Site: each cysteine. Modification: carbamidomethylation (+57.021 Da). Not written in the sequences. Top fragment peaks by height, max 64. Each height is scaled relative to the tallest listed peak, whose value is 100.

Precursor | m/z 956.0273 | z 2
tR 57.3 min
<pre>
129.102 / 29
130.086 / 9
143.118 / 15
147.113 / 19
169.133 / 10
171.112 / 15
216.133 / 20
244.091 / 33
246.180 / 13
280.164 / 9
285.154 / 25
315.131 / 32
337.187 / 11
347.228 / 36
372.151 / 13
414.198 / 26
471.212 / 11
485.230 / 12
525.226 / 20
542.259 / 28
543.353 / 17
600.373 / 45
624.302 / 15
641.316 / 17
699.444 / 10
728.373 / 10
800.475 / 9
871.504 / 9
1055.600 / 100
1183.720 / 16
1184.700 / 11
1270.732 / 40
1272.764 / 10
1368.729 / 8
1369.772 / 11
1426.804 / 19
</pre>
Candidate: AVNEAGVSKPSATVGPVTVK, near certain, 99%
PTMs: none; Formula: C83H143N23O28; Share of listed intensity explained: 87%; Bond coverage: 15 of 19; Measured neutral mass: 1910.040 Da; Stretches of unproven order: A1-V2, P10-A12, P16-V17
Peak assignments: 129.102 -> y1-H2O+ | 130.086 -> y1-NH3+ | 143.118 -> a2+ | 147.113 -> y1+ | 171.112 -> b2+ | 216.133 -> int. SK | 244.091 -> int. NE | 246.180 -> y2+ | 285.154 -> b3+ | 315.131 -> int. NEA | 347.228 -> y3+ | 372.151 -> int. NEAG | 414.198 -> b4+ | 485.230 -> b5+ | 525.226 -> b6-NH3+ | 542.259 -> b6+ | 543.353 -> y5+ | 600.373 -> y6+ | 624.302 -> b7-NH3+ | 641.316 -> b7+ | 699.444 -> y7+ | 800.475 -> y8+ | 1055.600 -> y11+ | 1183.720 -> y12+ | 1270.732 -> y13+ | 1368.729 -> b15+ | 1426.804 -> y15+

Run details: The sample material stems from Rattus norvegicus. Enzyme used for proteolysis: trypsin. The measurements were made on Q Exactive.